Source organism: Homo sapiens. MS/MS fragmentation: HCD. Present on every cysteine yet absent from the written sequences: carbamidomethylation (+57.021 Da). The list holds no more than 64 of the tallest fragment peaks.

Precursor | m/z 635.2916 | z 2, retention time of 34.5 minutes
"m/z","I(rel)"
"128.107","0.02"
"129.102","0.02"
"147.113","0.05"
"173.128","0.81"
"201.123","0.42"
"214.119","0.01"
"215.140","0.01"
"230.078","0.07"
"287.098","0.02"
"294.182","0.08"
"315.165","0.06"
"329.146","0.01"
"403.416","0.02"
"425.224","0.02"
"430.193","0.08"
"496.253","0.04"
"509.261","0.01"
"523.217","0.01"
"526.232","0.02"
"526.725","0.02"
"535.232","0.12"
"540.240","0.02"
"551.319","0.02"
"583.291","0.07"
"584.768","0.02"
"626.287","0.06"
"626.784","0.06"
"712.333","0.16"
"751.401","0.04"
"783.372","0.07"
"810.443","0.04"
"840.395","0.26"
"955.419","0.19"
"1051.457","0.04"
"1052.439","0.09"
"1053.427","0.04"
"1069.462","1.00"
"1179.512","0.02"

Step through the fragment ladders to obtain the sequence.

The precursor is at m/z 635.2916, its charge is 2+, and its neutral mass is 1268.569 Da.

Reading from the C-terminal end, the y series starts at water plus a proton (19.018):
y1 147.113: +128.095 = K
y2 294.182: +147.069 = F
y3 425.224: +131.042 = M
y4 496.253: +71.029 = A
y5 583.291: +87.038 = S
y6 712.333: +129.042 = E
y7 783.372: +71.039 = A
y8 840.395: +57.023 = G
y9 955.419: +115.024 = D
y10 1069.462: +114.043 = N
Mass difference, last y ion to MH+: 200.11 = a gap that could be L/I + S, or T + V

In the b series, reading runs from the N-terminus and begins at a proton (1.007):
b2 201.123: +200.116 = a gap that could be L/I + S, or T + V
b3 315.165: +114.042 = N
b4 430.193: +115.028 = D

What the steps support is <gap 200.116>NDGAESAMFK; they leave the rest open.

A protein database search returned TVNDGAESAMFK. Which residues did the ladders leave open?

TV accounts for the 200.116 gap (calc. 200.116).
Its calculated mass is 1268.571 Da, and the precursor gives 1268.569.

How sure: 99%
Marked peaks:
- 147.113: y1
- 294.182: y2
- 425.224: y3
- 496.253: y4
- 583.291: y5
- 712.333: y6
- 783.372: y7
- 840.395: y8
- 955.419: y9
- 1069.462: y10
- 535.232: y10^2
- 584.768: y11^2
- 201.123: b2
- 315.165: b3
- 430.193: b4
- 129.102: y1-H2O
- 1051.457: y10-H2O
- 1052.439: y10-NH3
- 526.232: y10-H2O^2
- 526.725: y10-NH3^2
- 540.240: b6-H2O
- 173.128: a2
- 626.287: p-H2O^2
- 626.784: p-NH3^2
- 214.119: internal VN
- 230.078: internal ND
- 287.098: internal NDG
- 329.146: internal VND